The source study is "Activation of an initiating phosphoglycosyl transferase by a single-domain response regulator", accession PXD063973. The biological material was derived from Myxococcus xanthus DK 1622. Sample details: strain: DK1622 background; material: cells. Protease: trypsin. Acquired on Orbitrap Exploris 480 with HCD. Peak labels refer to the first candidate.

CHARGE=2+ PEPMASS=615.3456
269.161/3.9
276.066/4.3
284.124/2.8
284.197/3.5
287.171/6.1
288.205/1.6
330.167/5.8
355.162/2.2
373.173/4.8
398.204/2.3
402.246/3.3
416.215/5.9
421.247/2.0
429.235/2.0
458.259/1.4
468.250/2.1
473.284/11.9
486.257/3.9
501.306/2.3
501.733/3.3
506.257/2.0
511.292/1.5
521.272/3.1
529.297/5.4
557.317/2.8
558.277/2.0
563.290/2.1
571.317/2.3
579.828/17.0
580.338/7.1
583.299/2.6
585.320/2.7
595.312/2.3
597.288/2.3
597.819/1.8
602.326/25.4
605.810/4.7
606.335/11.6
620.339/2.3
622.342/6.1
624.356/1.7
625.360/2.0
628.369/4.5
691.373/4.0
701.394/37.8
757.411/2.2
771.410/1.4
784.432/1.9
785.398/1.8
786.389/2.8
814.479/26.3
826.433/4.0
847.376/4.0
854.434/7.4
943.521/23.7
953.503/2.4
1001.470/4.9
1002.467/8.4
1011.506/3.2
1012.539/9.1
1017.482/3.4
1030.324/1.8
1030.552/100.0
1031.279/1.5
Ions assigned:
ion	m/z
y2	288.205
y3	402.246
y4	473.284
y5	602.326
y6	701.394
y7	814.479
y8	943.521
y9	1030.552
y10 2+	579.828
b3	287.171
b4	416.215
b5	529.297
b6	628.369
b7	757.411
y9-H2O	1012.539
y10-NH3 2+	571.317
b3-H2O	269.161
b4-H2O	398.204
b5-H2O	511.292
a5	501.306
precursor-H2O 2+	606.335
internal SEL	330.167
internal SELV	429.235
internal KSEL	458.259
First choice: AKSELVEANLR - 99%
Mods: none; Monoisotopic mass: 1228.6776 Da; Mass error: -0.7 ppm; Intensity explained: 71%; Cleavages seen: 9 of 10; Measured neutral mass: 1228.677 Da; Order not shown by the fragments: L10-R11